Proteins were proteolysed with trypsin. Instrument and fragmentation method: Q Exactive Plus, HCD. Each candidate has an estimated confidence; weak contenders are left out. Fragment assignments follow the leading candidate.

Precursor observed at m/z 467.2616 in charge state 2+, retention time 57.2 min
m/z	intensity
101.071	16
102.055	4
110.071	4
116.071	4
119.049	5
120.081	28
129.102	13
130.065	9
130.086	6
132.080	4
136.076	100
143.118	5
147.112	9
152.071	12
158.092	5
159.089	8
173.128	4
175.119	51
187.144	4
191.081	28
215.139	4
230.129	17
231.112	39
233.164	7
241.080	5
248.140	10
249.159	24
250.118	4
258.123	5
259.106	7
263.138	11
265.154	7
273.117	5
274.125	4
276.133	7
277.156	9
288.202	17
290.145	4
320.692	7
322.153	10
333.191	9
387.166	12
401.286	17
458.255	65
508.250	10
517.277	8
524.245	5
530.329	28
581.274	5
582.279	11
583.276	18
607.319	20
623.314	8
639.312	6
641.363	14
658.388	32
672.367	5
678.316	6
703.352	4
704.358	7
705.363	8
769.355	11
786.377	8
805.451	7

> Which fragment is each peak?
- 175.12: y1+
- 288.20: y2+
- 401.29: y3+
- 530.33: y4+
- 658.39: y5+
- 805.45: y6+
- 276.13: b2+
- 158.09: y1-NH3+
- 641.36: y5-NH3+
- 320.69: y5-H2O++
- 258.12: b2-H2O+
- 259.11: b2-NH3+
- 387.17: b3-NH3+
- 101.07: a1+
- 248.14: a2+
- 458.26: parent-H2O++
- 102.06: imm. E
- 120.08: imm. F

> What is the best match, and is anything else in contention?
QFQELLR
Reliability: secure